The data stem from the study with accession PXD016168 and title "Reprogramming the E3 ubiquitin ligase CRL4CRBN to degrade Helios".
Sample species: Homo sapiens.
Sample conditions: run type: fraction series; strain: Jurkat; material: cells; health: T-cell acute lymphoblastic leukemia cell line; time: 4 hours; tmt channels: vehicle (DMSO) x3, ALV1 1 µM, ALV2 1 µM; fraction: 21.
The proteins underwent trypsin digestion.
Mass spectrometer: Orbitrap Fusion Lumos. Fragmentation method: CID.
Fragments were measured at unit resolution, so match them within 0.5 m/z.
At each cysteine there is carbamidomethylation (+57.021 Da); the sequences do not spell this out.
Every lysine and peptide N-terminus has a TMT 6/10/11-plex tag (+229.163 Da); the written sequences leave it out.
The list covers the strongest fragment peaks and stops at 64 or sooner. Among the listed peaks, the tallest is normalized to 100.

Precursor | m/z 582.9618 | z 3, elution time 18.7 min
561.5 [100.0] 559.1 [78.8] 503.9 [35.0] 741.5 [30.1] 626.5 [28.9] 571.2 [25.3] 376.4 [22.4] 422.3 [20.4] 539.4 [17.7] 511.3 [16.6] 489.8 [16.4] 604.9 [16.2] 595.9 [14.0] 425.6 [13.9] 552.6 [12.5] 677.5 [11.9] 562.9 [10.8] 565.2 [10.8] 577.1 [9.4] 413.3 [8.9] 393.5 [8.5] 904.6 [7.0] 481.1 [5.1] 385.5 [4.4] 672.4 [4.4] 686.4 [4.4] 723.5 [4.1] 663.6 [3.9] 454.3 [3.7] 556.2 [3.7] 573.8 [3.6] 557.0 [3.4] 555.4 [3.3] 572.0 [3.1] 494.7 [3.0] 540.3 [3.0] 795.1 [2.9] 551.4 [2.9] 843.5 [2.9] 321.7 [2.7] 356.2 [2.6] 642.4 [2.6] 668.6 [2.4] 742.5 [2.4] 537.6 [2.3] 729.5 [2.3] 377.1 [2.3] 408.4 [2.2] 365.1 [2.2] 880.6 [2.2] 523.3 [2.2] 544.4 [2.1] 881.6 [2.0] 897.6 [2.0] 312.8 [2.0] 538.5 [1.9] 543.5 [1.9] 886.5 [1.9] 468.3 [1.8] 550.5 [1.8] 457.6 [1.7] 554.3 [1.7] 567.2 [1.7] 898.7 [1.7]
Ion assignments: y(1) at 376.4 | y(2) at 539.4 | y(3) at 626.5 | y(4) at 741.5 | y(5) at 904.6 | b(2) at 454.3 | b(3) at 555.4 | b(4) at 642.4 | b(5) at 729.5 | b(6) at 843.5 | b(6)(2+) at 422.3 | b(7)(2+) at 503.9 | b(8)(2+) at 561.5 | b(9)(2+) at 604.9 | b(10)(2+) at 686.4 | y(4)-H2O at 723.5 | b(6)-H2O(2+) at 413.3 | b(9)-H2O(2+) at 595.9 | b(10)-H2O(2+) at 677.5 | precursor-H2O(3+) at 577.1 | y(2) iso1 at 540.3 | y(4) iso1 at 742.5
Interpretation: SHTSSNYDSYK (confidence 0.99)
Precursor mass error: +0.5 ppm
Matched intensity: 56%
Backbone bonds with an ion: 9 of 10
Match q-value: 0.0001
From protein: Cyclin-dependent kinase 12 (CDK12, Q9NYV4)
Protein's organism: Homo sapiens
Order not shown by the fragments: S1-H2